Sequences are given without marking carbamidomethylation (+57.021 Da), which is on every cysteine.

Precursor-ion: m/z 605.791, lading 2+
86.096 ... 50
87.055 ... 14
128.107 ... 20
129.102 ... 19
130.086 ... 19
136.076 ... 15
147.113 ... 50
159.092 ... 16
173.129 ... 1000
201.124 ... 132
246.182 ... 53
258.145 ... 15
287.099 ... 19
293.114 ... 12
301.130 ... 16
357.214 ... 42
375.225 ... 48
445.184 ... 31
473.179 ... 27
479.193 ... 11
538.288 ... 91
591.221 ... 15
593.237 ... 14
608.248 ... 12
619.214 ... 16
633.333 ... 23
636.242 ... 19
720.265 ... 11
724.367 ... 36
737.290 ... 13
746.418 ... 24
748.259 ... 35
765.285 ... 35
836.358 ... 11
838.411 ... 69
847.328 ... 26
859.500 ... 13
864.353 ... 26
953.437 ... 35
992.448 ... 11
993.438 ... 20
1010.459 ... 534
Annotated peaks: 147.113 is y1 +K, 246.182 is y2 +V, 375.225 is y3 +E, 538.288 is y4 +Y, 724.367 is y5 +W, 838.411 is y6 +N, 953.437 is y7 +D, 1010.459 is y8 +G, 201.124 is b2 +SI, 258.145 is b3 +G, 836.358 is b7, 129.102 is y1-H2O, 130.086 is y1-NH3, 357.214 is y3-H2O, 992.448 is y8-H2O, 993.438 is y8-NH3, 173.129 is a2, 287.099 is int GDN, 293.114 is int YE, 301.130 is int NW, 473.179 is int GDNW, 479.193 is int WYE, 593.237 is int NWYE, 86.096 is imm. L/I, 87.055 is imm. N, 136.076 is imm. Y, 159.092 is imm. W
Peptide candidates:
#1 SIGDNWYEVK (99%)
Chemical formula: C55H79N13O18 | Bond coverage: 8 of 9 | Order taken from the database: S1-I2

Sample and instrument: The sample was prepared from Prevotella intermedia ATCC 25611 = DSM 20706. Conditions of this sample: strain: ATCC 25611. The proteins were cleaved with trypsin. The peptides were measured on Orbitrap Fusion Lumos.